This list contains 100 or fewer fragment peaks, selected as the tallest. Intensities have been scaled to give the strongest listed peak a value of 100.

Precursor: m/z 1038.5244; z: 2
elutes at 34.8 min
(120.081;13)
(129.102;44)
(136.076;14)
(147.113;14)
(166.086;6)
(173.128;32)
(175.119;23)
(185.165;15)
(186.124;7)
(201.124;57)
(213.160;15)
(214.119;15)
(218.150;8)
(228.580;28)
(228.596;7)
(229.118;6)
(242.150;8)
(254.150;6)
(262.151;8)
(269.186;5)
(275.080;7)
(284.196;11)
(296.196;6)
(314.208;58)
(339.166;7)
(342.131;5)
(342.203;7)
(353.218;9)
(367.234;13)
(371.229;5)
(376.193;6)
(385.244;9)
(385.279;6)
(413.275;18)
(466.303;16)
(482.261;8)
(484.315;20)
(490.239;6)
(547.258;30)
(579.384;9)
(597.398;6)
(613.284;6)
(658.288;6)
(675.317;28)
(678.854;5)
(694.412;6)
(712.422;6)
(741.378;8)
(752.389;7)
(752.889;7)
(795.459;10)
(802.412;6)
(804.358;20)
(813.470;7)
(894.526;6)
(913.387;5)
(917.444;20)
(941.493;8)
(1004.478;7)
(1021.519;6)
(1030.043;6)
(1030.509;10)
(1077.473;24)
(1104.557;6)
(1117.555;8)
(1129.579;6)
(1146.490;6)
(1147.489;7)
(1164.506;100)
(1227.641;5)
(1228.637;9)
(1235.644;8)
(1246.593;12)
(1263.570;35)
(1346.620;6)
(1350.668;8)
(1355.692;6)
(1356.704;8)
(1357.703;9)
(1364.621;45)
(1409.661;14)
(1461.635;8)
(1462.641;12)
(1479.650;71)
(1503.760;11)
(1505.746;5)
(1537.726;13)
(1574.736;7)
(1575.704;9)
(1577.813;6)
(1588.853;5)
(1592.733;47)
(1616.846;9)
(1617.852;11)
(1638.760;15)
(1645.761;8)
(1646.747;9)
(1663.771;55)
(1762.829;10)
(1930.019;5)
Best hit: TVLVALDTVSC[Carbamidomethyl]LEQGNNSR
Est. probability: 99%
Modifications: carbamidomethylation on C11
Theoretical neutral mass: 2075.0317 Da
Mass error: +1.2 ppm
Bond coverage: 17 of 18
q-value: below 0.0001
Precursor neutral mass: 2075.034 Da
Residues the ladder does not order: T1-V2
Assigned peaks: 173.128: a(2) | 175.119: y(1) | 185.165: VL-CO internal | 201.124: b(2) | 213.160: VL internal | 229.118: LD internal | 262.151: y(2) | 284.196: LVA internal | 296.196: b(3)-H2O | 314.208: b(3) | 376.193: y(3) | 385.279: a(4) | 413.275: b(4) | 466.303: b(5)-H2O | 484.315: b(5) | 490.239: y(4) | 547.258: y(5) | 579.384: b(6)-H2O | 597.398: b(6) | 658.288: y(6)-NH3 | 675.317: y(6) | 694.412: b(7)-H2O | 712.422: b(7) | 795.459: b(8)-H2O | 804.358: y(7) | 813.470: b(8) | 894.526: b(9)-H2O | 917.444: y(8) | 1077.473: y(9) | 1146.490: y(10)-H2O | 1147.489: y(10)-NH3 | 1164.506: y(10) | 1263.570: y(11) | 1346.620: y(12)-H2O | 1364.621: y(12) | 1461.635: y(13)-H2O | 1462.641: y(13)-H2O iso1 | 1479.650: y(13) | 1574.736: y(14)-H2O | 1575.704: y(14)-NH3 | 1592.733: y(14) | 1645.761: y(15)-H2O | 1646.747: y(15)-NH3 | 1663.771: y(15) | 1762.829: y(16)

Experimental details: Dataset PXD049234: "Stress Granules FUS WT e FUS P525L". Material from Homo sapiens was analysed. Sample details: material: stress granule immunoprecipitate; genotype: FUS wild type; treatment: anti-GFP pull-down (GFP-G3BP1); stress: sodium arsenite 0.5 mM. For digestion, trypsin was used. Mass spectrometer: Orbitrap Exploris 480. Fragmentation method: HCD.